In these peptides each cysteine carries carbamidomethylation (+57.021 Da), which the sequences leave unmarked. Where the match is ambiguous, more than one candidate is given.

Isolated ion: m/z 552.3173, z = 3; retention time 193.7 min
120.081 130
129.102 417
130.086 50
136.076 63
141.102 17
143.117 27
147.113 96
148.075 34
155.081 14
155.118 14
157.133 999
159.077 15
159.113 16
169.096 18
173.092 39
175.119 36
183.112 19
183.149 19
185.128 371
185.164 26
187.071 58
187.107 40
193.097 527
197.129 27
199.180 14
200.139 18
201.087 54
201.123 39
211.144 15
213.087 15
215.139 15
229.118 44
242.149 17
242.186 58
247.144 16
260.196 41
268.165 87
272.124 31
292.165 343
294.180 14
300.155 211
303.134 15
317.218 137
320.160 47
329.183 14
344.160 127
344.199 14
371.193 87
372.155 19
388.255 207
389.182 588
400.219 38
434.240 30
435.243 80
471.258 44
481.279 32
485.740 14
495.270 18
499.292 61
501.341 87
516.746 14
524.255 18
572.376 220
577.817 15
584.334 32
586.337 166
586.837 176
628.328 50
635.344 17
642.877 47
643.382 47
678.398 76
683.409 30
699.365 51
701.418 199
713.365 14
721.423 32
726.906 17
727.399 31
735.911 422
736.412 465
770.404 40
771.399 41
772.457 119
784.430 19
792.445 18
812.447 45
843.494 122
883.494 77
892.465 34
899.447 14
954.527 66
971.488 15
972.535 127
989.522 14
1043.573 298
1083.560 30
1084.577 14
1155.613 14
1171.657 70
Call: ALDAIKAEAAEAIAGLK 99%
Modifications: none
Molecular formula: C73H127N19O24
Calculated monoisotopic mass: 1653.9301 Da
Bonds covered: 15 of 16
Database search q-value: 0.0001
Fragment ions: 129.102 (y1-H2O+), 130.086 (y1-NH3+), 147.113 (y1+), 157.133 (a2+), 159.077 (internal-DA-CO), 159.113 (y3++), 173.092 (internal-AE-CO), 185.128 (b2+), 187.071 (internal-DA), 200.139 (internal-KA), 201.087 (internal-AE), 201.123 (internal-LD-CO), 229.118 (internal-LD), 242.149 (internal-IAG), 242.186 (y2-H2O+), 260.196 (y2+), 272.124 (internal-AEA), 300.155 (b3+), 317.218 (y3+), 329.183 (internal-KAE), 371.193 (b4+), 388.255 (y4+), 400.219 (internal-KAEA), 501.341 (y5+), 572.376 (y6+), 586.337 (y12++), 586.837 (y12++ 13C), 642.877 (y13++), 643.382 (y13++ 13C), 678.398 (y14++), 683.409 (b7+), 701.418 (y7+), 726.906 (y15-H2O++), 727.399 (y15-NH3++), 735.911 (y15++), 736.412 (y15++ 13C), 772.457 (y8+), 812.447 (b8+), 843.494 (y9+), 883.494 (b9+), 954.527 (b10+), 972.535 (y10+), 1043.573 (y11+), 1083.560 (b11+), 1171.657 (y12+)

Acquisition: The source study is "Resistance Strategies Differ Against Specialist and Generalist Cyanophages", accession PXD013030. The sample: organism: Synechococcus; treatment: cyanophage infection. The digestion used trypsin. Fragmentation by HCD; spectra measured on Q Exactive.